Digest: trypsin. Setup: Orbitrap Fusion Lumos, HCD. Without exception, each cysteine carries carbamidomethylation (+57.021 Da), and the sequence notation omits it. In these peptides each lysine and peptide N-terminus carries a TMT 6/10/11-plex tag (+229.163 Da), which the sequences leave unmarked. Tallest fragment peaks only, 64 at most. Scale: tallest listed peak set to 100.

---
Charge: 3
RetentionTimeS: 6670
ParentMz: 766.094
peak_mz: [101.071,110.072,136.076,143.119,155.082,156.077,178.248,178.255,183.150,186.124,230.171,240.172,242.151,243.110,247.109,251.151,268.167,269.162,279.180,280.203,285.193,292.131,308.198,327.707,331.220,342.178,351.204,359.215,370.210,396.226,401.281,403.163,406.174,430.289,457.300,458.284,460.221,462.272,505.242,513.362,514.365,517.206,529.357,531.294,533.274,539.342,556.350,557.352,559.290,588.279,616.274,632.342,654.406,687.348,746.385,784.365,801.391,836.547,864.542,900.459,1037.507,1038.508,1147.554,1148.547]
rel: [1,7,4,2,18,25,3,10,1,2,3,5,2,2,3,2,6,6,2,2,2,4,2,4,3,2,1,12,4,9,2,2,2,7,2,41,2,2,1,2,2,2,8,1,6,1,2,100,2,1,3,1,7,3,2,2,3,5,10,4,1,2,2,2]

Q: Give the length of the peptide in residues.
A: The peptide is 18 residues long.

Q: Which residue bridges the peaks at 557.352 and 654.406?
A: The two peaks differ by 97.054; this matches proline (P), residue mass 97.053.

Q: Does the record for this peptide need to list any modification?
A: No, none.

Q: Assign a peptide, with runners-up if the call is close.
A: EVVPPIPGIQYQNVYTLH
Confidence in the match: 0.99

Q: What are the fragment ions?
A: imm Q 101.071; imm H 110.072; imm Y 136.076; int PG 155.082; y1 156.077; whole tag 230.171; int IQ 242.151; int QN 243.110; y2-H2O 251.151; int IPG 268.167; y2 269.162; int QY 292.131; int PPI 308.198; a1 331.220; int QNV 342.178; b1 359.215; y3 370.210; int PGIQ 396.226; int YQN 406.174; a2 430.289; b2 458.284; int PPIPG 462.272; int YQNV 505.242; a3 529.357; y4 533.274; b3-H2O 539.342; b3 557.352; int PGIQY 559.290; y5 632.342; b4 654.406; int PGIQYQ 687.348; y6 746.385; a6 836.547; b6 864.542; y8 1037.507; y8 13C 1038.508; y9-H2O 1147.554; y9-NH3 1148.547

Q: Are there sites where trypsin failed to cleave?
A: None present.

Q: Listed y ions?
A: y1, y2, y3, y4, y5, y6 and y8.

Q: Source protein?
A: FAD-dependent pyridine nucleotide-disulphide oxidoreductase (Dhaf_0250, B8G0P9), residues 122 to 139.

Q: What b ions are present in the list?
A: b1, b2, b3, b4 and b6.